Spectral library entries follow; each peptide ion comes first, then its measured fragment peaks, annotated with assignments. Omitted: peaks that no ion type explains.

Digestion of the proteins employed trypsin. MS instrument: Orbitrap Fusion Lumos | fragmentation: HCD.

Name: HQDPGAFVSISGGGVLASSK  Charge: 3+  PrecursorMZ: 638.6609
110.072 = 188 H immonium
120.081 = 625 F immonium
129.066 = 108 int. GA
129.103 = 371 y1-H2O
130.087 = 103 y1-NH3
147.113 = 205 y1
173.129 = 216 int. SI-CO
201.124 = 201 int. SI
321.178 = 155 y3
381.151 = 168 b3
392.216 = 131 y4
461.215 = 179 b9-H2O 2+
470.220 = 107 b9 2+
505.301 = 168 y5
606.263 = 684 b6
718.415 = 194 y8
753.334 = 739 b7
775.435 = 571 y9
844.457 = 122 y10-H2O
852.400 = 260 b8
862.467 = 999 y10
921.424 = 491 b9-H2O
939.437 = 210 b9
975.557 = 107 y11
1062.583 = 256 y12
Confidence in the match: 0.99

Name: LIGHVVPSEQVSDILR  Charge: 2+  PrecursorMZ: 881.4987
110.072 = 76 H immonium
167.093 = 75 int. GH-CO
175.119 = 45 y1
195.088 = 86 int. GH
199.181 = 39 a2
209.140 = 26 int. HV-CO
237.135 = 33 int. HV
288.204 = 14 y2
294.157 = 170 int. GHV
308.173 = 43 int. IGH
336.207 = 25 int. HVV
393.263 = 114 a4
401.288 = 82 y3
407.241 = 67 int. IGHV
421.257 = 211 b4
492.330 = 149 a5
520.326 = 296 b5
541.265 = 13 int. PSEQV
591.398 = 62 a6
603.351 = 17 y5
619.394 = 207 b6
702.423 = 15 y6
739.904 = 35 y13 2+
768.419 = 30 y14 2+
830.478 = 33 y7
959.523 = 14 y8
1046.552 = 34 y9
1125.595 = 27 y10-H2O
1126.580 = 30 y10-NH3
1143.604 = 999 y10
1224.661 = 14 y11-H2O
1242.673 = 426 y11
1341.741 = 215 y12
1535.821 = 32 y14
Confidence in the match: 0.99

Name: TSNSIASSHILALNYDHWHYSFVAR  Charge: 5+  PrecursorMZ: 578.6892
110.072 = 654 H immonium
120.081 = 999 F immonium
136.076 = 754 Y immonium
159.092 = 265 W immonium
161.093 = 650 a2
175.119 = 395 y1
189.088 = 395 b2
383.167 = 224 int. ASSH
492.297 = 262 y4
601.797 = 274 y9 2+
740.849 = 249 y11 2+
742.390 = 432 y6
796.398 = 760 y20 3+
797.867 = 400 y12 2+
798.366 = 428 y12 2+ iso1
854.405 = 410 y13 2+
879.449 = 609 y7
889.928 = 593 y14 2+
946.470 = 765 y15 2+
1003.006 = 312 y16 2+
1065.537 = 280 y8
Confidence in the match: 0.99